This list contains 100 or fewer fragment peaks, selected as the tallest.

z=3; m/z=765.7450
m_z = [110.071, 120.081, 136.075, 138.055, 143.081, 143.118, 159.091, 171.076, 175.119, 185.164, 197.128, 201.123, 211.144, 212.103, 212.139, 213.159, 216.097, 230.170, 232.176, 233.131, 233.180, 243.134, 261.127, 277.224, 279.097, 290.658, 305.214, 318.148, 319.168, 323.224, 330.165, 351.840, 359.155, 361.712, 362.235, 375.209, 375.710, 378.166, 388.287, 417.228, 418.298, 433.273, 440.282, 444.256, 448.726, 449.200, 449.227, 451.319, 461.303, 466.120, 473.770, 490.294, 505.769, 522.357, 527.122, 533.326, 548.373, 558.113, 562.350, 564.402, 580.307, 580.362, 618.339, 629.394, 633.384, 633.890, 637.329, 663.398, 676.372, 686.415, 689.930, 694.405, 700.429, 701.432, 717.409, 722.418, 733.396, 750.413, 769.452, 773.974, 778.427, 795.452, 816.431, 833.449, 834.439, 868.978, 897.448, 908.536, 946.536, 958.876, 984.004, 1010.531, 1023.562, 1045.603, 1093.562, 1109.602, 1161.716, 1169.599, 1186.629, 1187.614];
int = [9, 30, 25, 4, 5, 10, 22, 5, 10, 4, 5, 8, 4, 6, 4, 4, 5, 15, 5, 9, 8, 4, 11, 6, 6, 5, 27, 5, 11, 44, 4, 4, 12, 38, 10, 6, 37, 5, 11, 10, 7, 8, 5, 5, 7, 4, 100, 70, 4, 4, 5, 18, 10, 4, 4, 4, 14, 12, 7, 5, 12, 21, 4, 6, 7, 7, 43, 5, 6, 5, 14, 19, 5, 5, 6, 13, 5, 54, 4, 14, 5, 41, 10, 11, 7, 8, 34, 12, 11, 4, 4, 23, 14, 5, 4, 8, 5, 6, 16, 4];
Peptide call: (tmtpro)-GAM(ox)GIM(ox)LVYDITNEK(tmtpro) (secure)
Modified residues: a TMTpro tag on the N-terminus, oxidation on M3, oxidation on M6 and a TMTpro tag on K15; Formula: C88[13C]14H169N19[15N]4O31S2; Backbone bonds with an ion: 14 of 14; Observed mass: 2294.213 Da; Order taken from the database: none
Fragment matches:
ion	m/z
y(1)	451.32
y(2)	580.36
y(3)	694.41
y(4)	795.45
y(5)	908.54
y(6)	1023.56
y(7)	1186.63
b(1)	362.24
b(2)	433.27
b(3)	580.31
b(4)	637.33
b(5)	750.41
b(6)	897.45
b(7)	1010.53
b(8)	1109.60
y(2)-H2O	562.35
y(4)-NH3	778.43
y(7)-NH3	1169.60
b(5)-CH4SO	686.42
b(6)-CH4SO	833.45
b(7)-CH4SO	946.54
b(8)-CH4SO	1045.60
a(5)	722.42
internal M(ox)GI	318.15
internal DIT	330.17
internal VYD	378.17
imm Y	136.08
tag ion	305.21

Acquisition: The sample was obtained from Homo sapiens. The proteins underwent trypsin digestion. How were the spectra acquired? On Orbitrap Exploris 480, using HCD.